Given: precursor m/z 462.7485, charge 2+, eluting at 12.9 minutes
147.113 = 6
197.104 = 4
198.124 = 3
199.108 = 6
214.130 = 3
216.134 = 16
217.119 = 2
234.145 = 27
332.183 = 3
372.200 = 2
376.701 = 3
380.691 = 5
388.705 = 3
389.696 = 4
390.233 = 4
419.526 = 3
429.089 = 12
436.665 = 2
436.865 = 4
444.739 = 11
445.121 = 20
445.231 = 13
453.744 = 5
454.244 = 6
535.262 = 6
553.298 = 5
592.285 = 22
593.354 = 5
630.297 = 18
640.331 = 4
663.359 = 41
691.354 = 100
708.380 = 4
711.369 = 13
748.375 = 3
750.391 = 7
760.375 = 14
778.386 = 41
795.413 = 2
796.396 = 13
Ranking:
1) GRASYGVSK (confident, 99%)
PTMs: none
Monoisotopic mass: 923.4825 Da
Precursor mass error: -0.0 ppm
Share of listed intensity explained: 72%
Source protein: Heterogeneous nuclear ribonucleoprotein U (HNRNPU, Q00839)
Position in protein: 323-331
Order not shown by the fragments: G1-R2
Explained peaks:
147.113 = 6 y1
197.104 = 4 b2-NH3
198.124 = 3 unknown
199.108 = 6 unknown
214.130 = 3 b2
216.134 = 16 y2-H2O
217.119 = 2 y2-NH3
234.145 = 27 y2
332.183 = 3 unknown
372.200 = 2 b4
376.701 = 3 unknown
380.691 = 5 b8-H2O 2+
388.705 = 3 unknown
389.696 = 4 b8 2+
390.233 = 4 y4
419.526 = 3 unknown
429.089 = 12 unknown
436.665 = 2 unknown
436.865 = 4 unknown
444.739 = 11 unknown
445.121 = 20 unknown
445.231 = 13 unknown
453.744 = 5 prec-H2O 2+
454.244 = 6 prec-H2O 2+ isotope
535.262 = 6 b5
553.298 = 5 y5
592.285 = 22 b6
593.354 = 5 unknown
630.297 = 18 unknown
640.331 = 4 y6
663.359 = 41 a7
691.354 = 100 b7
708.380 = 4 unknown
711.369 = 13 y7
748.375 = 3 unknown
750.391 = 7 a8
760.375 = 14 b8-H2O
778.386 = 41 b8
795.413 = 2 unknown
796.396 = 13 unknown

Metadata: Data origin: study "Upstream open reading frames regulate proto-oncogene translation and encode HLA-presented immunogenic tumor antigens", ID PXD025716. The biological material was derived from Homo sapiens. Immunopeptidome study searching for HLA class I ligands derived from upstream open reading frames (uORFs) in malignant and benign tissues to find tumor-associated antigens. This deposit holds only benign CD34-enriched hematopoietic progenitor cells from five donors, each measured in 3 to 5 technical replicate injections. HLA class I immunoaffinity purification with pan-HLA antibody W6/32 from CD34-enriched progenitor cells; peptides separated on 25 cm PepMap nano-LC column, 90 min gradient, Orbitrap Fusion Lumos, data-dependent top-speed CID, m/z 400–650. No protease step here; the peptides were measured undigested. Fragmentation was done with CID.